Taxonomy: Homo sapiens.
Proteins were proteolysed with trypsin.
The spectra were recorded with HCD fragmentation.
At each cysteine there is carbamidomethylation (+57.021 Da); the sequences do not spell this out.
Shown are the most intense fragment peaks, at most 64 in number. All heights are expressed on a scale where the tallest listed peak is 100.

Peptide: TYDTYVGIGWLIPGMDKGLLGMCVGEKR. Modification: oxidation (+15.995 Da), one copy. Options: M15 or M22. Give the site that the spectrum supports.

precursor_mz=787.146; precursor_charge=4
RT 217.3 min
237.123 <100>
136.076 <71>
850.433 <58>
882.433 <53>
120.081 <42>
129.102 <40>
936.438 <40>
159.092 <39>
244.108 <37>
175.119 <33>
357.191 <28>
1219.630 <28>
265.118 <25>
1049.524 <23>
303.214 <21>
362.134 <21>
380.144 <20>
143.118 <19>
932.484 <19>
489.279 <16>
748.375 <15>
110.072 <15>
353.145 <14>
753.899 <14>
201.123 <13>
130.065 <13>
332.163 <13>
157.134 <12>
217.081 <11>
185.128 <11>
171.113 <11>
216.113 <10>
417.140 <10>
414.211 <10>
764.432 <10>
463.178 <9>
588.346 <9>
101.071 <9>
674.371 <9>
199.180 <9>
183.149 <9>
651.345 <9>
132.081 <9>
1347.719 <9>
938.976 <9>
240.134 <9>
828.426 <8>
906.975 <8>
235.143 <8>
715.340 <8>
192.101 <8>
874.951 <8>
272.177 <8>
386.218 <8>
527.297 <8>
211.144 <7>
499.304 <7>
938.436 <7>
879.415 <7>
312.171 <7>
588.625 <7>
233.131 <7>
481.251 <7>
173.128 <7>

The assignment to M15 agrees with y8+ at 936.438, y9+ at 1049.524 and y11+ at 1219.630, while the assignment to M22 does not. The modification sits at M15, so the peptide is TYDTYVGIGWLIPGM[+15.9949]DKGLLGMCVGEKR.

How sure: 99%
Labelled peaks: 237.12 -> a2+, 136.08 -> Y immonium, 850.43 -> y16-CH4SO++, 882.43 -> y16++, 936.44 -> y8+, 159.09 -> W immonium, 244.11 -> int(GW), 175.12 -> y1+, 357.19 -> int(IGW), 1219.63 -> y11+, 265.12 -> b2+, 1049.52 -> y9+, 303.21 -> y2+, 362.13 -> b3-H2O+, 380.14 -> b3+, 143.12 -> int(GI-CO), 489.28 -> y4+, 748.38 -> y6+, 217.08 -> int(DT), 171.11 -> int(GI), 216.11 -> int(GW-CO), 417.14 -> int(PGM[+15.9949]D), 414.21 -> int(GIGW), 463.18 -> b4-H2O+, 588.35 -> y5+, 674.37 -> y12++, 183.15 -> int(IP-CO), 1347.72 -> y12+, 938.98 -> y17++, 906.98 -> y17-CH4SO++, 211.14 -> int(IP), 879.42 -> y7+, 588.63 -> y16+++